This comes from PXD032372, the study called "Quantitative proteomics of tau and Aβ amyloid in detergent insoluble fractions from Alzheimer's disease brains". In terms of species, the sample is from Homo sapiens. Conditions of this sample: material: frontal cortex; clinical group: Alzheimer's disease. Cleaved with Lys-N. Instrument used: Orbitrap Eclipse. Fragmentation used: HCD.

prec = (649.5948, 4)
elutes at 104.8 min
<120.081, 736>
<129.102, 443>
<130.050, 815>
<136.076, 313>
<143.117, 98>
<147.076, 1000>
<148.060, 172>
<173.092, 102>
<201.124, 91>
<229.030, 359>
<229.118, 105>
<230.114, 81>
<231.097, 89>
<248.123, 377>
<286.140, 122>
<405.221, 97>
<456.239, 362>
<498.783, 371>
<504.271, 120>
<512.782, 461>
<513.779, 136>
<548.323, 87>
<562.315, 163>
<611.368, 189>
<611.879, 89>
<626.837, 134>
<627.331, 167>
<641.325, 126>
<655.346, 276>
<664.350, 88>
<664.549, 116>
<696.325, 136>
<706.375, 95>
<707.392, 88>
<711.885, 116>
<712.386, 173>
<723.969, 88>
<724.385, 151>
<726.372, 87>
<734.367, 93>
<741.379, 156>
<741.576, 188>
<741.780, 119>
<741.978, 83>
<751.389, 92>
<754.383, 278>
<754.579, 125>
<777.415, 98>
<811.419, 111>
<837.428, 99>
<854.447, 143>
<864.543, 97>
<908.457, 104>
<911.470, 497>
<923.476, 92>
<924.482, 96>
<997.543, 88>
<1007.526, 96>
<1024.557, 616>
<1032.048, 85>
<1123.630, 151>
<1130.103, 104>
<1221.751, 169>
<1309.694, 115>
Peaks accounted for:
m/z 120.081: F immonium
m/z 130.050: y1-NH3
m/z 147.076: y1
m/z 173.092: internal-TA
m/z 201.124: internal-TV
m/z 229.118: internal-VE
m/z 230.114: y2-H2O
m/z 231.097: y2-NH3
m/z 248.123: y2
m/z 286.140: internal-VEG
m/z 456.239: b8^2
m/z 504.271: b9-NH3^2
m/z 512.782: b9^2
m/z 562.315: b10^2
m/z 626.837: b11^2
m/z 655.346: b12^2
m/z 707.392: b6
m/z 711.885: b13^2
m/z 712.386: b13^2 iso1
m/z 741.379: y7
m/z 777.415: b14^2
m/z 837.428: b7-NH3
m/z 854.447: b7
m/z 911.470: b8
m/z 924.482: y9-NH3
m/z 1007.526: b9-NH3
m/z 1024.557: b9
m/z 1032.048: b19^2
m/z 1123.630: b10
m/z 1130.103: b21-H2O^2
m/z 1309.694: b12
Possible peptides:
1. KVIHDNFGIVEGLMTTVHAITATQ (99%)
Modified residues: none
Formula: C115H187N31O35S
Calculated mass: 2594.3527 Da
Intensity explained: 60%
Backbone bonds with an ion: 13 of 23
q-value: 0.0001
Source protein: Glyceraldehyde-3-phosphate dehydrogenase (GAPDH, P04406)
Protein positions: 162-185
Stretches of unproven order: K1-N6, T15-V17, H18-A19, I20-A22